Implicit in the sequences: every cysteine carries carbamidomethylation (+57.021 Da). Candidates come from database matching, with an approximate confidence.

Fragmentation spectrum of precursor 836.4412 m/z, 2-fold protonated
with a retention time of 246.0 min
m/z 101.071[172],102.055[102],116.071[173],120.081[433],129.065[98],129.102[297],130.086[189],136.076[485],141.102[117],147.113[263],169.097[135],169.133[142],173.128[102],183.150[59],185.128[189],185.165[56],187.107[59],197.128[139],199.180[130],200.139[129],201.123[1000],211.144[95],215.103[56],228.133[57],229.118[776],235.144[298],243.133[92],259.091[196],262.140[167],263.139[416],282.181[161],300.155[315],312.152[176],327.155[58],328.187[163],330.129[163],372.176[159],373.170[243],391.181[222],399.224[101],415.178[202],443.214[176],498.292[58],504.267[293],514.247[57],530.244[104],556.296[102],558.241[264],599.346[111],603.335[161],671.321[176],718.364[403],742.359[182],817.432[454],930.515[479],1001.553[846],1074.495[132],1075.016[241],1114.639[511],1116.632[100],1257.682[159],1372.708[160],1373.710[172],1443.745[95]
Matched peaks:
- 102.055: a1
- 129.102: y1-H2O
- 130.086: y1-NH3
- 147.113: y1
- 243.133: b2
- 262.140: y2
- 300.155: int LAD
- 328.187: int LVD
- 373.170: y3-H2O
- 391.181: y3
- 399.224: int ALVD
- 504.267: y4
- 530.244: a5
- 558.241: b5
- 603.335: y5
- 671.321: b6
- 718.364: y6
- 742.359: b7
- 817.432: y7
- 930.515: y8
- 1001.553: y9
- 1114.639: y10
Suggested sequence: [+42.0106]-SLADELALVDVLEDK
Confidence in the match: 99%
Also possible: nothing close
Source protein: L-lactate dehydrogenase B chain (LDHB, P07195)
Position in protein: 44-58
Protein's organism: Homo sapiens
Residues whose order the peaks leave open: S1-L2, A3-E5

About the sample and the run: Material from Homo sapiens was analysed. The protein sample was treated with trypsin for digestion. Note that fragmentation was by HCD.